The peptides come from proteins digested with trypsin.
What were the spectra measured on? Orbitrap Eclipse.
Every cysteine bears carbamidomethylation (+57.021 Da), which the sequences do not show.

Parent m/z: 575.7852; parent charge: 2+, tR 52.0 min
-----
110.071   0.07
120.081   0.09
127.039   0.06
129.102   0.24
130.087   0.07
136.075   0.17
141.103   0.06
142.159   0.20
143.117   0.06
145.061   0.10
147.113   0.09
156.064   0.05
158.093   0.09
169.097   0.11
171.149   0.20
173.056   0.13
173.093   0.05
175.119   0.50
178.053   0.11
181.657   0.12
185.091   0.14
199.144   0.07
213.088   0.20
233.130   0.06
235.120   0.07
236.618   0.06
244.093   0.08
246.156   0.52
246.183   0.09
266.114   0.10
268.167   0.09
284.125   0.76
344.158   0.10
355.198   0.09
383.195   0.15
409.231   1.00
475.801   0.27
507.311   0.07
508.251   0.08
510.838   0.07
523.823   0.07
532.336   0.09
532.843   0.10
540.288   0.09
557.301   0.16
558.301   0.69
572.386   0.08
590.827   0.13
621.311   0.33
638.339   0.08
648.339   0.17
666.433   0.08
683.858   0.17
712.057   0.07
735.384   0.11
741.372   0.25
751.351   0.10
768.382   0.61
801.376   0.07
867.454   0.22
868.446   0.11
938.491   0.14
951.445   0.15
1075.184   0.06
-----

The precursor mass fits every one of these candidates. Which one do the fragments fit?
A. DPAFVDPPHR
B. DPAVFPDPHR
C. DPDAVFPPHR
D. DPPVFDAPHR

B. Matched b and y ions: 7 for A, 9 for B, 4 for C and 4 for D.

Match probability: 99%
What each peak is:
409.231  y3
284.125  b3
768.382  y6
175.119  y1
621.311  y5
867.454  y7
213.088  b2
383.195  b4
938.491  y8
185.091  a2
169.097  int(PA)
266.114  b3-H2O
751.351  y6-NH3
158.093  y1-NH3
355.198  a4
268.167  int(PAV)
120.081  F immonium
110.071  H immonium
235.120  int(PH)
141.103  int(PA-CO)